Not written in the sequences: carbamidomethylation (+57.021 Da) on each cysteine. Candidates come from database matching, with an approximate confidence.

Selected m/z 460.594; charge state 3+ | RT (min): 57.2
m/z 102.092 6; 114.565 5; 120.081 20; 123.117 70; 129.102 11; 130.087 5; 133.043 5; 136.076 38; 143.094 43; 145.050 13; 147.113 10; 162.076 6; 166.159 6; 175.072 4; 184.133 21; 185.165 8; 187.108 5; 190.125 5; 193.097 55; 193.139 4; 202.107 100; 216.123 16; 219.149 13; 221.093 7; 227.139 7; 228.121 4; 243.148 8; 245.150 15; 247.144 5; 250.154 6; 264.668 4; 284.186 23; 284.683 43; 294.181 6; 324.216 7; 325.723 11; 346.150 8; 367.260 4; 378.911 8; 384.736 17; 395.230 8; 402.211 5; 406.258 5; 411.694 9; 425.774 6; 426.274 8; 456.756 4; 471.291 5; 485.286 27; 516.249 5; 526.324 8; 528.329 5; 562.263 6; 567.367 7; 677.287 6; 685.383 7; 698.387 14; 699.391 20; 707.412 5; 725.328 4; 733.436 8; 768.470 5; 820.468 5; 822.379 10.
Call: VFVDVSPSVFRK, 90%
Calculated mass: 1378.7609 Da | Matched intensity: 9% | Protein: Potassium channel tetramerisation-type BTB domain-containing protein (Esi_0004_0222, D8LMI2) | Location: 142-153 | Precursor neutral mass: 1378.760 Da
What each peak is:
  120.081 F immonium
  129.102 y1-H2O
  130.087 y1-NH3
  147.113 y1
  219.149 a2
  247.144 b2
  733.436 y6
  820.468 y7

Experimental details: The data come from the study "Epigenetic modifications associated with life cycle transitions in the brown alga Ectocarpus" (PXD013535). Taxonomy: Ectocarpus siliculosus. Conditions of this sample: strain: Ec32; material: histones from isolated nuclei; extract: acid-extracted histones, SDS-PAGE gel band, protease digest. Digestion was done with trypsin. The spectra come from Q Exactive HF-X, and fragmentation was by HCD.